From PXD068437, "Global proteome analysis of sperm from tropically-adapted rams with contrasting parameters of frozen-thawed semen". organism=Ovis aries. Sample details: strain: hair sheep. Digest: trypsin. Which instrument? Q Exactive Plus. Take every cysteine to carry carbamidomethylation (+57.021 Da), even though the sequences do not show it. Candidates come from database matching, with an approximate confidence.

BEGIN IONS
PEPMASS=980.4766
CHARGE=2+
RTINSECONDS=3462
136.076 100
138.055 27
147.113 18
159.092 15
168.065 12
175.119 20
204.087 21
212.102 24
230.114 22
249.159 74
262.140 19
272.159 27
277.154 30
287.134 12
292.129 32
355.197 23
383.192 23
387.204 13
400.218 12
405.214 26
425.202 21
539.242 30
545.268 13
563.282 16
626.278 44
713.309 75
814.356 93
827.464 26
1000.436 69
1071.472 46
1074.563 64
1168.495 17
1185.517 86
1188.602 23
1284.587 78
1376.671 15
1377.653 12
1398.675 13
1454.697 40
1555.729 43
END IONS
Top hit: LYQTGIVNAWTSSNYDK (99%)
Modified residues: none
Chemical formula: C88H130N22O29
Monoisotopic mass: 1958.9374 Da
Precursor error: +0.6 ppm
Matched intensity: 80%
Bond coverage: 15 of 16
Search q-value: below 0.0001
Observed mass: 1958.939 Da
Order taken from the database: L1-Y2
Peak annotations: 136.076 imm. Y | 814.356 y7 | 1185.517 y10 | 1284.587 y11 | 713.309 y6 | 249.159 a2 | 1000.436 y8 | 1071.472 y9 | 626.278 y5 | 1555.729 y14 | 1454.697 y13 | 292.129 internal-YQ | 539.242 y4 | 277.154 b2 | 272.159 internal-TGI | 405.214 b3 | 212.102 internal-QT-H2O | 230.114 internal-QT | 425.202 y3 | 262.140 y2 | 147.113 y1 | 1168.495 y10-NH3 | 563.282 b5 | 159.092 imm. W | 387.204 b3-H2O | 545.268 b5-H2O | 287.134 internal-QTG | 400.218 internal-QTGI